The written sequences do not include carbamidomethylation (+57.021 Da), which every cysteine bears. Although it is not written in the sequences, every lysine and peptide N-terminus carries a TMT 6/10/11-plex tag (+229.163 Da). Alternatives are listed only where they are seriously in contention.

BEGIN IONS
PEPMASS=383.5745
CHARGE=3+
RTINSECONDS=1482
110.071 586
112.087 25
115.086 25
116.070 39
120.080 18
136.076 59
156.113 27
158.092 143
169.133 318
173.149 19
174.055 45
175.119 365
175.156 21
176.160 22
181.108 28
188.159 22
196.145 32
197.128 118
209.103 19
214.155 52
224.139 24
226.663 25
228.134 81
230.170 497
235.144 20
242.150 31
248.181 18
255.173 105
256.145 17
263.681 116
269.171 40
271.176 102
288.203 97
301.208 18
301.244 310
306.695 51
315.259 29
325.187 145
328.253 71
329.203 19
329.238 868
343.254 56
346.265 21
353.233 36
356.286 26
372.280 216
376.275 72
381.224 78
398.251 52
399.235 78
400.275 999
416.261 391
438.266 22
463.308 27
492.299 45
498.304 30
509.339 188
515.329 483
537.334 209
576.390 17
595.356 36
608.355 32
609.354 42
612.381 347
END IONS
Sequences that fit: {"VAHPVQLR": "99%"}
PTMs: only the fixed ones
Calculated mass: 1147.7029 Da
Precursor mass error: -1.0 ppm
Share of listed intensity explained: 85%
Backbone bonds with an ion: 7 of 7
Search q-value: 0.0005
Source protein: Kinesin-like protein KIF1B (Kif1b, Q60575)
Species: Mus musculus
Neutral mass: 1147.702 Da
Order not shown by the fragments: none
Peaks accounted for: y1 +R = 175.119, y2 +L = 288.203, y3 +Q = 416.261, y4 +V = 515.329, y5 +P = 612.381, y5^2+ = 306.695, b1 +V = 329.238, b2 +A = 400.275, b3 +H = 537.334, b3^2+ = 269.171, y1-NH3 = 158.092, y2-NH3 = 271.176, y3-H2O = 398.251, y3-NH3 = 399.235, y4-NH3 = 498.304, y5-NH3 = 595.356, a1 = 301.244, a2 = 372.280, a3 = 509.339, int(PV-CO) = 169.133, int(AH-CO) = 181.108, int(PV) = 197.128, int(AH) = 209.103, int(QL-CO) = 214.155, int(VQ) = 228.134, int(QL) = 242.150, int(PVQ) = 325.187, immonium H = 110.071, immonium R-NH3 = 112.087, cleaved tag = 230.170

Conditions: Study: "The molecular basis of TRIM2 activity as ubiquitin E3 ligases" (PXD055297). The study's record names Homo sapiens and Mus musculus. Recorded for this sample: method: TMT isobaric labelling, high pH reversed-phase fractionation, nanoLC-MS/MS DDA; fraction: fraction 11. For digestion, trypsin was used. Fragmentation type: HCD.